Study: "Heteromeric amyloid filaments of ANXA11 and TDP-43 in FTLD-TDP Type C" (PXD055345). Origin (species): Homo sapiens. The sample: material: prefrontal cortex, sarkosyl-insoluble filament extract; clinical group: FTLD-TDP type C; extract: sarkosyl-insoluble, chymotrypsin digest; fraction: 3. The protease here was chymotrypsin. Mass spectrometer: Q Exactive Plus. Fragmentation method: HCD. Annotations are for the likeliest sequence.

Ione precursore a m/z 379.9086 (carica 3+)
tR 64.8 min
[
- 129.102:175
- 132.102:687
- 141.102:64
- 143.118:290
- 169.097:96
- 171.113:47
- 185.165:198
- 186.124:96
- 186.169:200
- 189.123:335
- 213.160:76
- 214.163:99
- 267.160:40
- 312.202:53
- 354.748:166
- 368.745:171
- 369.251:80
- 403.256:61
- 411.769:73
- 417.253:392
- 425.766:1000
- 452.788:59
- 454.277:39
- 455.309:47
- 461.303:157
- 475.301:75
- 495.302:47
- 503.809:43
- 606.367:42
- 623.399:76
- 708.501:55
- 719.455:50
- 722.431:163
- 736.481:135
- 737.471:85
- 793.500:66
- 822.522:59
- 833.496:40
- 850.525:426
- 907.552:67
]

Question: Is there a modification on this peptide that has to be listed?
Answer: Modifications to report: none.

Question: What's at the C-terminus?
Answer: That is leucine or isoleucine (L/I).

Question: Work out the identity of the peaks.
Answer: {"y1 +L": 132.102, "y2 +G": 189.123, "b2 +KG": 186.124, "b4 +IR": 455.309, "b6 +PA": 623.399, "b6++": 312.202, "b7 +I": 736.481, "b7++": 368.745, "b8 +N": 850.525, "b8++": 425.766, "b9++ +V": 475.301, "b10++ +G": 503.809, "y2-H2O": 171.113, "b2-NH3": 169.097, "b3-H2O++": 141.102, "b6-NH3": 606.367, "b7-NH3": 719.455, "b8-NH3": 833.496, "b8-NH3++": 417.253, "b10-NH3++": 495.302}

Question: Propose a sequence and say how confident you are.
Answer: KGIRPAINVGL
Certainty: 0.99

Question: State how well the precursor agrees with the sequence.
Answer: Theory gives m/z 379.9083; the error is then +0.9 ppm.

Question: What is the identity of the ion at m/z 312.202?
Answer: m/z: 312.202 | Ion: b6++ | Description: the first 6 residues (KGIRPA), charge 2+

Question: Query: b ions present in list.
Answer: b2, b4, b6, b7, b8, b9 and b10.